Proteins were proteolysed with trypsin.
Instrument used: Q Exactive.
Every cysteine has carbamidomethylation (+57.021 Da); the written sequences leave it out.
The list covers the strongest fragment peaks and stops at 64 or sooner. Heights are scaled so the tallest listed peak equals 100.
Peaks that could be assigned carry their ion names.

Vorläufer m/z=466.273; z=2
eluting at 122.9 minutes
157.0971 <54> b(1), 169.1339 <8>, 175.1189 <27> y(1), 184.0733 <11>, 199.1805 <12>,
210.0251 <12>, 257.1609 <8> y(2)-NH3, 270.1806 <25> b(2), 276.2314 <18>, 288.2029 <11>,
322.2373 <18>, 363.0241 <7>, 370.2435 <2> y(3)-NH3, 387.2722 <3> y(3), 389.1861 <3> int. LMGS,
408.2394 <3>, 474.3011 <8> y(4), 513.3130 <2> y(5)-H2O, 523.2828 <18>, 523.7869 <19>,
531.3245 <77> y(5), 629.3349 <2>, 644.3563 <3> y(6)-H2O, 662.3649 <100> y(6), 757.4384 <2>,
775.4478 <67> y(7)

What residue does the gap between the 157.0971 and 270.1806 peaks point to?
For a gap of 113.0835, the match is leucine or isoleucine (L/I), with residue mass 113.0841.

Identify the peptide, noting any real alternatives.
[+43.0058]-ILMGSLVR 0.90

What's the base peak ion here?
The peak at m/z 662.3649 belongs to y(6), i.e. the last 6 residues (MGSLVR), charge 1+.

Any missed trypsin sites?
None present.